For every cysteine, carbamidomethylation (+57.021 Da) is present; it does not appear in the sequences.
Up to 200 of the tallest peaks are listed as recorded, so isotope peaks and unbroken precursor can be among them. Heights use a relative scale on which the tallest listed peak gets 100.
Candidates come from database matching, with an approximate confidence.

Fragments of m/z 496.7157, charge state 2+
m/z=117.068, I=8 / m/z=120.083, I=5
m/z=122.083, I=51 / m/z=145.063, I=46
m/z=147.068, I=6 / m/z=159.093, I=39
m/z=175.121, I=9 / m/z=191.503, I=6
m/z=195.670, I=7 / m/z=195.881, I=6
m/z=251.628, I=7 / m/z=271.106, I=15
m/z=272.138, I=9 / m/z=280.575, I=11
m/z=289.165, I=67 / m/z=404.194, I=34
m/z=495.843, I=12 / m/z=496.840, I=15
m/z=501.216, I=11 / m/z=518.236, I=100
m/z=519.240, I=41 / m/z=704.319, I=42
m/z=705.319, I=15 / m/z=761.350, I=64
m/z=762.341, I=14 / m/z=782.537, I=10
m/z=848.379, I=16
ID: SGSGWNDNR [0.99]
Chemical formula: C39H57N15O16; Error: +6.1 ppm; Intensity explained: 78%; Cleavages seen: 7 of 8; From protein: C-type lectin domain family 4 member M (CLEC4M, Q9H2X3)
Peak labels: 175.12 = y_1 +R; 289.17 = y_2 +N; 404.19 = y_3 +D; 518.24 = y_4 +N; 704.32 = y_5 +W; 761.35 = y_6 +G; 848.38 = y_7 +S; 145.06 = b_2 +SG; 272.14 = y_2-17; 501.22 = y_4-17; 271.11 = b_4-18; 117.07 = a_2; 159.09 = immonium W; 519.24 = y_4 M+1; 705.32 = y_5 M+1

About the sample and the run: Organism: Homo sapiens. Peptide fragmentation: HCD.